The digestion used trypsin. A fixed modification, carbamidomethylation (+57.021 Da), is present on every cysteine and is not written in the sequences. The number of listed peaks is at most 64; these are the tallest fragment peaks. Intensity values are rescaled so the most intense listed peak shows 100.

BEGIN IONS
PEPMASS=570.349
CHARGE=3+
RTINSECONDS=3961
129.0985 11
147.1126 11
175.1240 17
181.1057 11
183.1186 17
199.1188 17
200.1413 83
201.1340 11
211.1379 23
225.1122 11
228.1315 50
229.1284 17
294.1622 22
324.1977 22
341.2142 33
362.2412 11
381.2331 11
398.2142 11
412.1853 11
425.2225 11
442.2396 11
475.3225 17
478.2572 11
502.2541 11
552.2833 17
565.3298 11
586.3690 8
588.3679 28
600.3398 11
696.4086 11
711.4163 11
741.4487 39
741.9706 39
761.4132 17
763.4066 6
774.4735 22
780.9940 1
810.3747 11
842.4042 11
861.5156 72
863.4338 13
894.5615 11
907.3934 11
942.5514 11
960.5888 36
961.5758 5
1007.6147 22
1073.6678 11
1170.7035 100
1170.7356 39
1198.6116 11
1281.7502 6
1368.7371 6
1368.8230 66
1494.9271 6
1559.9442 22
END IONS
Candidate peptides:
1) NLLPTPIVSWLISKK: 0.99
Modifications: none
Formula: C82H137N19O20
Intensity explained: 48%
Assignments: [(147.1126, "y1"), (362.2412, "y3"), (475.3225, "y4"), (774.4735, "y6"), (861.5156, "y7"), (960.5888, "y8"), (1073.6678, "y9"), (1170.7356, "y10"), (1368.8230, "y12"), (741.4487, "y13++"), (228.1315, "b2"), (341.2142, "b3"), (129.0985, "y1-H2O"), (942.5514, "y8-H2O"), (324.1977, "b3-NH3"), (200.1413, "a2"), (696.4086, "int(PIVSWL)"), (961.5758, "y8 isotope")]